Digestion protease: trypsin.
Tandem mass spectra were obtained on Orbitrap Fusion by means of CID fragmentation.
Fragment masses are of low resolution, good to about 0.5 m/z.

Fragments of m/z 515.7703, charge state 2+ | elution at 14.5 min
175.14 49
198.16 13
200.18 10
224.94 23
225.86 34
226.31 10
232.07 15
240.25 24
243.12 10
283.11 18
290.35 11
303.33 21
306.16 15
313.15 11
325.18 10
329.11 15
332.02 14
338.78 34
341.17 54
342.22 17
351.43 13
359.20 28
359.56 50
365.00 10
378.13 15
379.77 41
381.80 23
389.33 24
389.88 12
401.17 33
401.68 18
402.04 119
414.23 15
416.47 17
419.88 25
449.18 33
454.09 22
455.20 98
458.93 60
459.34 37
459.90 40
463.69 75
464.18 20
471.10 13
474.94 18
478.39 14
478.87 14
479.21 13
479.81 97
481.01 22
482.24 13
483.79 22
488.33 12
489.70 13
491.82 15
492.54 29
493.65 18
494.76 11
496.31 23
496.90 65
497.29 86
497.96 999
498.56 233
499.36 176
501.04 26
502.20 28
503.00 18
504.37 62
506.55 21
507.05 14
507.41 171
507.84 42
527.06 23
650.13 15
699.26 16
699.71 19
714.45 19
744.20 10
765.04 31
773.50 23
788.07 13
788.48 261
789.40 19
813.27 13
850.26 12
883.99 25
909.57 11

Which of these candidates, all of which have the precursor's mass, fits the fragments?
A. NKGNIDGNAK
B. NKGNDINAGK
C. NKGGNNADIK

A, namely NKGNIDGNAK. Matched b and y ions: 11 for A, 7 for B and 6 for C.

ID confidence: near certain, 99%
Ion assignments: 389.33 (y4) | 458.93 (y9^2) | 504.37 (y5) | 788.48 (y8) | 789.40 (y8 M+1)